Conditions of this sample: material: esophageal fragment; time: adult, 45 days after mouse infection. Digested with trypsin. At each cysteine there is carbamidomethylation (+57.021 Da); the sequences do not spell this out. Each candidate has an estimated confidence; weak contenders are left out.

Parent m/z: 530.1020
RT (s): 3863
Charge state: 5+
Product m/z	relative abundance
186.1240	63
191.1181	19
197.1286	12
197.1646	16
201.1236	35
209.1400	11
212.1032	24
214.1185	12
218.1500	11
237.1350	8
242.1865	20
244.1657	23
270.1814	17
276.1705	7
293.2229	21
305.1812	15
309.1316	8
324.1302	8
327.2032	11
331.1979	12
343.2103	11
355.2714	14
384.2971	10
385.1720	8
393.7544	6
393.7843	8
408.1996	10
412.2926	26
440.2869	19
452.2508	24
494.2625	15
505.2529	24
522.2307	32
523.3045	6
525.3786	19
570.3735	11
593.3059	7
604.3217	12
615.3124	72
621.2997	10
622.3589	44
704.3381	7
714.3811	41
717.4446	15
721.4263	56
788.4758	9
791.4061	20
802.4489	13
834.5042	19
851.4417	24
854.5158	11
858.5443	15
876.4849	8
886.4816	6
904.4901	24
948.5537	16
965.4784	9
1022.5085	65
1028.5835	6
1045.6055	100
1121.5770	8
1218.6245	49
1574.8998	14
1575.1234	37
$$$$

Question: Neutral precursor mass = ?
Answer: Neutral mass: 2645.474 Da; formula: (m/z − 1.00728) × 5.

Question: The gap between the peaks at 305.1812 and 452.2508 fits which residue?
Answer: gap=147.0696; residue=phenylalanine (F); residue mass=147.0684

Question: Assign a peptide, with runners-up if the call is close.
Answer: LKLGLPTADHVLGLPVGNHVYFSAK, 99%

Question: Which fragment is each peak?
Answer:
615.3124 → y5
1022.5085 → y9
1218.6245 → y11
714.3811 → y6
201.1236 → y2-NH3
522.2307 → internal PTADH
412.2926 → b4
505.2529 → internal PVGNH
452.2508 → y4
851.4417 → y7
242.1865 → b2
525.3786 → b5
270.1814 → internal VLG
305.1812 → y3
355.2714 → b3
802.4489 → y23 3+
604.3217 → internal PVGNHV
218.1500 → y2
408.1996 → internal VGNH
621.2997 → internal PTADHV
384.2971 → a4
965.4784 → y8
1121.5770 → y10
309.1316 → internal GNH
385.1720 → internal PTAD
324.1302 → internal ADH
1028.5835 → b10-H2O

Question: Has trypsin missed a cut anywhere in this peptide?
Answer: The missed-cleavage count is 1, with no cut after K2.

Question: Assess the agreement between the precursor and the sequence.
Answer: Against the calculated m/z of 530.1011, the error is +1.6 ppm.

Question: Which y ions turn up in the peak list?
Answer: y2, y3, y4, y5, y6, y7, y8, y9, y10, y11 and y23.

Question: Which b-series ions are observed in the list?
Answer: b2, b3, b4 and b5.